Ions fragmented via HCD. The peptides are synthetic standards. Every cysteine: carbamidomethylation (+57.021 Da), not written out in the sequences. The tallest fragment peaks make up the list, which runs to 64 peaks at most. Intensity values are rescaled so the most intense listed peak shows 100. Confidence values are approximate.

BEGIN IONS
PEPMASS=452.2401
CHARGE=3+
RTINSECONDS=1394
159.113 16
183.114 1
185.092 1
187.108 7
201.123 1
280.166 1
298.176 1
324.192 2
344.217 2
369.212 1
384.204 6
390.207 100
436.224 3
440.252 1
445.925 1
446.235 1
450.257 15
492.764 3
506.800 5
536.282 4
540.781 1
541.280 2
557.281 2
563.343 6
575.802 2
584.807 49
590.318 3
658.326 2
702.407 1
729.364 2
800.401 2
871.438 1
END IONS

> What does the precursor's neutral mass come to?
Applying (m/z − 1.00728) × 3 yields 1353.698 Da.

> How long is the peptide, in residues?
Its length is 14 residues.

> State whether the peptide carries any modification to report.
No, none.

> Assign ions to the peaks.
y5 557.281 | y6 658.326 | y7 729.364 | y8 800.401 | y9 871.438 | y9^2+ 436.224 | y10^2+ 492.764 | y11^2+ 536.282 | y12^2+ 584.807 | y12^3+ 390.207 | b2 187.108 | y12-18^2+ 575.802 | a2 159.113 | parent-18^3+ 446.235 | int. PSI-18 280.166 | int. PSI 298.176 | int. PSIA 369.212 | int. PSIAA 440.252

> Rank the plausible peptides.
SVPSIAAATGTHSR
Probability correct: 99%